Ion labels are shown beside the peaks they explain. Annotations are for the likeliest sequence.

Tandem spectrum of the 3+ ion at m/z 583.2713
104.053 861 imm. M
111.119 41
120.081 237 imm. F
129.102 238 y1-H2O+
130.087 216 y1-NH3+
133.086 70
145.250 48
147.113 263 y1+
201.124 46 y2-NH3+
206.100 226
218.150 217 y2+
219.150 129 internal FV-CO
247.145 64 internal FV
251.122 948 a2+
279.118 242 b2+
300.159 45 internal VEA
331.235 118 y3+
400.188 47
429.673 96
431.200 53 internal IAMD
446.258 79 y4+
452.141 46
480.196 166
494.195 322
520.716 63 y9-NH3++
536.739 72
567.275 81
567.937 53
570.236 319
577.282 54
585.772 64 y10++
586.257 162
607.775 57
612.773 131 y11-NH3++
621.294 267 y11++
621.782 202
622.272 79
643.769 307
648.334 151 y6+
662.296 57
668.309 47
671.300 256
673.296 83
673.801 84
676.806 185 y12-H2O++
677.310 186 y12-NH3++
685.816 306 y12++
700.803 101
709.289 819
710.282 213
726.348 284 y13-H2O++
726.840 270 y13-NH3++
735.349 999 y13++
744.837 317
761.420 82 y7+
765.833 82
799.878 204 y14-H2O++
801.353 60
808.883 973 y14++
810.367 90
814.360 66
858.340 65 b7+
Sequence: MFVEALEEIAMDIAK with a calcium ion in place of two protons (+37.947 Da); the site is not settled, 90%
From protein: Archaeal histone A (HMmA, Q6M085)
Taxon: Methanococcus maripaludis
Observed mass: 1746.792 Da

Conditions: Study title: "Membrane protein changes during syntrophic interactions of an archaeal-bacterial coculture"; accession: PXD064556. Species listed for the study: Nitratidesulfovibrio vulgaris str. Hildenborough and Methanococcus maripaludis S2. Recorded for this sample: treatment: monoculture; material: whole cells; medium: CCMA medium, anaerobic, 37 °C; time: stationary phase. The sample was digested using trypsin. Instrument: Orbitrap Exploris 480 (fragmentation by HCD).